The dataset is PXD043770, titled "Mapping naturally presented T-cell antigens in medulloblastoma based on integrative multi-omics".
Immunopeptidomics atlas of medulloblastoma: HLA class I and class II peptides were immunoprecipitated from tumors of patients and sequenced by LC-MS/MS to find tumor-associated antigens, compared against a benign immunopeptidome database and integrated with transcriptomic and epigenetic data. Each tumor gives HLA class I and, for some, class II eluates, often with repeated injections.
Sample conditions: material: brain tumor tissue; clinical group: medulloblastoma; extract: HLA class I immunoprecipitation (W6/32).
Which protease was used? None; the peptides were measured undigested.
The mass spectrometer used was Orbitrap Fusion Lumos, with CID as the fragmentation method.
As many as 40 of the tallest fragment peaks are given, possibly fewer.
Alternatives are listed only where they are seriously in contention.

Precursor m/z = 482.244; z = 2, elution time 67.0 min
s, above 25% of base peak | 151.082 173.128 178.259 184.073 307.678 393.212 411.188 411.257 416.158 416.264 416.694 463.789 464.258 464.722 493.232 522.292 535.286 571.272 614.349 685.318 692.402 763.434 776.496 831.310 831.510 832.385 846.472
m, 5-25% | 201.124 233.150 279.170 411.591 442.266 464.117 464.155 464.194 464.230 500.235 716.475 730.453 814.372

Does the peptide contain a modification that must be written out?
The answer is no.

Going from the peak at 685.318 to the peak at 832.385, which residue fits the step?
Peak-to-peak difference 147.067; matches phenylalanine (F), residue mass 147.068.

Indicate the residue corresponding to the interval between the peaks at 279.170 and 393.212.
The peaks are 114.042 apart, matching asparagine (N) with residue mass 114.043.

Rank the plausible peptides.
EVAEAANFL
Match probability: 99%
Not ruled out: none in contention

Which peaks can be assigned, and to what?
279.170: y2; 393.212: y3; 535.286: y5; 500.235: b5; 571.272: b6; 685.318: b7; 832.385: b8; 411.188: b4-H2O; 814.372: b8-H2O; 201.124: a2

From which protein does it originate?
A disintegrin and metalloproteinase with thrombospondin motifs 7 (ADAMTS7, Q9UKP4), residues 729 to 737.

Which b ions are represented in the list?
b5, b6, b7 and b8.